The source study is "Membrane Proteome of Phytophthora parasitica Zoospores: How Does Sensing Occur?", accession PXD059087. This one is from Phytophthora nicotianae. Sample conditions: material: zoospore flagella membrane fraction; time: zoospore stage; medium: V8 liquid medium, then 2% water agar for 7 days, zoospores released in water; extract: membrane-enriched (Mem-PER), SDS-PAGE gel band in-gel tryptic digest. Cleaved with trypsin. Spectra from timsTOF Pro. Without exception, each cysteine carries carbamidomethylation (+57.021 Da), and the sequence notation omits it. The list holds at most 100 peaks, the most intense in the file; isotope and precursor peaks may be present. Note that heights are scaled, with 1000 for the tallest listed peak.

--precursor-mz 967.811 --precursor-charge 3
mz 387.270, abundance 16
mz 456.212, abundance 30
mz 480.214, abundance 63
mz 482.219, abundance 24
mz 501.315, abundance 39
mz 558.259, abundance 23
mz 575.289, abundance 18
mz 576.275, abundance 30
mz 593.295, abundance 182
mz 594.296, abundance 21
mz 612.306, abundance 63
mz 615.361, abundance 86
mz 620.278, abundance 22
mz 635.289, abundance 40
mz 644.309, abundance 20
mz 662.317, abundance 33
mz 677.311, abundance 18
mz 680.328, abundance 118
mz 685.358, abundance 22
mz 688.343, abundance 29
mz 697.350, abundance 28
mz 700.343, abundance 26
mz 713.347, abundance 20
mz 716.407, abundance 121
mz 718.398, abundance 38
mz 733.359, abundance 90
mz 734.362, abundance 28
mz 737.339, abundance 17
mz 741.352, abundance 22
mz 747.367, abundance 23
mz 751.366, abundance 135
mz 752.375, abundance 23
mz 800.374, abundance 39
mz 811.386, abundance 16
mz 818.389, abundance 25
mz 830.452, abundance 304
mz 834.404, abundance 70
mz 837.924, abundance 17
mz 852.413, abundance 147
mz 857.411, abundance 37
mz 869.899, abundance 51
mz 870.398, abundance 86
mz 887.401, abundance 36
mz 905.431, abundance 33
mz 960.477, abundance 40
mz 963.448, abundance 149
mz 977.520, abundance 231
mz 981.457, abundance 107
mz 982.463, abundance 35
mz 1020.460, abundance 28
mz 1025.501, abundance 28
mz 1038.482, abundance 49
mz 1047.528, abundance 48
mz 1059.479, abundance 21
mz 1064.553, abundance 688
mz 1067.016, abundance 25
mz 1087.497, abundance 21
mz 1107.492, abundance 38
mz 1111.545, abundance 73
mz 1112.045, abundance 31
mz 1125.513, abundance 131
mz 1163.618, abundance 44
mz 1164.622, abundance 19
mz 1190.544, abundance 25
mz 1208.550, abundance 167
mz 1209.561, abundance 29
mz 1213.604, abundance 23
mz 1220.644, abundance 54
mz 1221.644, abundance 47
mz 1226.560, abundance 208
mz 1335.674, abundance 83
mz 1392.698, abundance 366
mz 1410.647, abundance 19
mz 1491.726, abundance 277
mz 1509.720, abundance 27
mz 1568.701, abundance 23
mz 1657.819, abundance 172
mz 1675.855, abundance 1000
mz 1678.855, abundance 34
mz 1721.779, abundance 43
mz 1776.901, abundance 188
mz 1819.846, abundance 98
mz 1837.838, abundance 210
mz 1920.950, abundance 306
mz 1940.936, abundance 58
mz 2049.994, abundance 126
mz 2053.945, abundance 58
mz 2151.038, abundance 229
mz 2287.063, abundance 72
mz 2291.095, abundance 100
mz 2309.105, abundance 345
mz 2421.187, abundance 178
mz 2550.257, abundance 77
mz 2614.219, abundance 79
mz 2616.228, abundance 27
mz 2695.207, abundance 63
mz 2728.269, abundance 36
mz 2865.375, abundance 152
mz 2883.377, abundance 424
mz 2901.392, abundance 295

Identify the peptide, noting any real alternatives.
STYQLSATEGSTPSVGDGVSFNTNNVLR
Confidence in the match: 0.99
Alternative assignments: none close

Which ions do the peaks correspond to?
387.270 is y3 | 456.212 is int. PSVGD | 480.214 is b4 | 501.315 is y4 | 575.289 is b5-H2O | 576.275 is b5-NH3 | 593.295 is b5 | 594.296 is b5 M+1 | 615.361 is y5 | 662.317 is b6-H2O | 680.328 is b6 | 688.343 is y13-NH3(2+) | 716.407 is y6 | 733.359 is b7-H2O | 734.362 is b7-H2O M+1 | 751.366 is b7 | 752.375 is b7 M+1 | 830.452 is y7 | 834.404 is b8-H2O | 852.413 is b8 | 963.448 is b9-H2O | 977.520 is y8 | 981.457 is b9 | 982.463 is b9 M+1 | 1020.460 is b10-H2O | 1025.501 is y20(2+) | 1038.482 is b10 | 1047.528 is y9-NH3 | 1064.553 is y9 | 1067.016 is y21-H2O(2+) | 1107.492 is b11-H2O | 1111.545 is y22(2+) | 1112.045 is y22(2+) M+1 | 1125.513 is b11 | 1163.618 is y10 | 1164.622 is y10 M+1 | 1208.550 is b12-H2O | 1209.561 is b12-H2O M+1 | 1220.644 is y11 | 1221.644 is y11 M+1 | 1226.560 is b12 | 1335.674 is y12 | 1392.698 is y13 | 1410.647 is b14 | 1509.720 is b15 | 1675.855 is y16 | 1776.901 is y17 | 1819.846 is b19-H2O | 1837.838 is b19 | 1920.950 is y19 | 2049.994 is y20 | 2053.945 is b21-H2O | 2151.038 is y21 | 2287.063 is b23 | 2291.095 is y23-H2O | 2309.105 is y23 | 2550.257 is y25 | 2614.219 is b26 | 2901.392 is precursor